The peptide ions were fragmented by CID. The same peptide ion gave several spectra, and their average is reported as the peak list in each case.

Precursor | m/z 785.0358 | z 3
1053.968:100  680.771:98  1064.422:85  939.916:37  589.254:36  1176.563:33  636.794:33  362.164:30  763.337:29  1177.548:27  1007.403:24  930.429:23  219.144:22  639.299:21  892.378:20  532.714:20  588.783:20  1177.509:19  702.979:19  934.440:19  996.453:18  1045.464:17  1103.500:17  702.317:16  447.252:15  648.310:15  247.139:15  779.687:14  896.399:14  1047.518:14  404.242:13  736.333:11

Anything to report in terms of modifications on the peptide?
Negative.

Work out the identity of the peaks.
1053.968 y(18)²⁺, 1064.422 y(9), 939.916 y(16)²⁺, 589.254 y(10)²⁺, 1176.563 b(10), 362.164 b(3), 763.337 y(6), 1177.548 b(10) isotope, 1007.403 y(8), 219.144 a(2), 892.378 y(7), 532.714 y(9)²⁺, 588.783 b(10)²⁺, 1177.509 y(10), 702.979 y(18)³⁺, 934.440 b(8), 996.453 y(17)²⁺, 1045.464 y(18)-NH3²⁺, 1103.500 y(19)²⁺, 648.310 y(5), 247.139 b(2), 896.399 y(15)²⁺, 1047.518 b(9), 404.242 y(3)

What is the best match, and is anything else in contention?
FVDISKEDLELGDEDEDKEK (prob. 99%)